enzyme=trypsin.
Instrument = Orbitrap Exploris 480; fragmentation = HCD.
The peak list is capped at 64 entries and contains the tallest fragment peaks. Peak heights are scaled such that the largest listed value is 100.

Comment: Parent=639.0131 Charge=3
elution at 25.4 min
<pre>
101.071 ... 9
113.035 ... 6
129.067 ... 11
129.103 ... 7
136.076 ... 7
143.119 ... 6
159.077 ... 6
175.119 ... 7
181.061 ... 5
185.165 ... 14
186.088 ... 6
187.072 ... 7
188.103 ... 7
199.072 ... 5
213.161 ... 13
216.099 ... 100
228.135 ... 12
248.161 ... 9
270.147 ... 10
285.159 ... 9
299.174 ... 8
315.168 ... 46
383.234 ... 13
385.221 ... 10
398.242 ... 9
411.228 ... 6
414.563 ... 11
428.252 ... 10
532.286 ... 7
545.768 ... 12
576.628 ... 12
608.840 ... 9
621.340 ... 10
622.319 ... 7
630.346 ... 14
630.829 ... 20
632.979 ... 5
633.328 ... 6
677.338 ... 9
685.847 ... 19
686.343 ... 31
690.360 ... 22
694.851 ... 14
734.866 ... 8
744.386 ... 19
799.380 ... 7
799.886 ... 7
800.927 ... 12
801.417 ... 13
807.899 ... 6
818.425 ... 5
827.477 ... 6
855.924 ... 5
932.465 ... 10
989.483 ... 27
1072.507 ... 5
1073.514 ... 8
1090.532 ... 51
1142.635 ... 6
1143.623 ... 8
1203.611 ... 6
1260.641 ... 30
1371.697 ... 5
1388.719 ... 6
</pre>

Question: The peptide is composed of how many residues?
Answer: Number of residues: 18.

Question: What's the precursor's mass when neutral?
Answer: Computed: 1914.017 Da. Method: (m/z − 1.00728) × 3.

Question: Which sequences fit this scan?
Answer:
  TNVLVQGITGNQGTFHTK (high, 90%)

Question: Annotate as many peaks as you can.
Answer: 101.071 [immonium Q] | 129.103 [y1-H2O] | 159.077 [internal-TG] | 185.165 [internal-VL-CO] | 186.088 [internal-QG] | 188.103 [a2] | 199.072 [b2-NH3] | 213.161 [internal-VL] | 216.099 [b2] | 228.135 [internal-VQ] | 248.161 [y2] | 285.159 [internal-VQG] | 299.174 [internal-QGI] | 315.168 [b3] | 385.221 [y3] | 398.242 [internal-LVQG] | 411.228 [b4-NH3] | 428.252 [b4] | 532.286 [y4] | 545.768 [y10^2] | 630.829 [y12^2] | 685.847 [y13-H2O^2] | 686.343 [y13-NH3^2] | 690.360 [y6] | 694.851 [y13^2] | 744.386 [y14^2] | 800.927 [y15^2] | 818.425 [y7] | 932.465 [y8] | 989.483 [y9] | 1073.514 [y10-NH3] | 1090.532 [y10] | 1203.611 [y11] | 1260.641 [y12]

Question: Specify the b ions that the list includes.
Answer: b2, b3 and b4.

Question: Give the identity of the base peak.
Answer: The ion observed at m/z 216.099 is b2. It represents the first 2 residues (TN), charge 1+.

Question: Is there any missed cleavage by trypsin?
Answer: None.

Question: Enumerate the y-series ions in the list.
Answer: y2, y3, y4, y6, y7, y8, y9, y10, y11, y12, y13, y14 and y15.